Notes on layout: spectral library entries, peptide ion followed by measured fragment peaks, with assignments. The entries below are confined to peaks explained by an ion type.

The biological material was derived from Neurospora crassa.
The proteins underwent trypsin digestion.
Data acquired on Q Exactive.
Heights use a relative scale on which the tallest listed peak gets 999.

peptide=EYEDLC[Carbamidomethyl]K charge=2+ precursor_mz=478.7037
102.056=201 <a_1>
129.103=655 <y_1-H2O>
130.087=202 <y_1-NH3>
133.043=136 <imm C(cam)>
136.076=999 <imm Y>
147.113=284 <y_1>
227.067=39 <int. ED-H2O>
245.078=67 <int. ED>
265.119=231 <a_2>
274.122=21 <int. LC[Carbamidomethyl]>
275.104=68 <b_2-H2O>
289.134=66 <y_2-H2O>
290.118=56 <y_2-NH3>
293.112=31 <b_2>
307.144=331 <y_2>
389.151=20 <int. DLC[Carbamidomethyl]>
420.229=131 <y_3>
535.257=130 <y_4>
646.291=77 <y_5-H2O>
664.298=96 <y_5>
Confidence: 0.99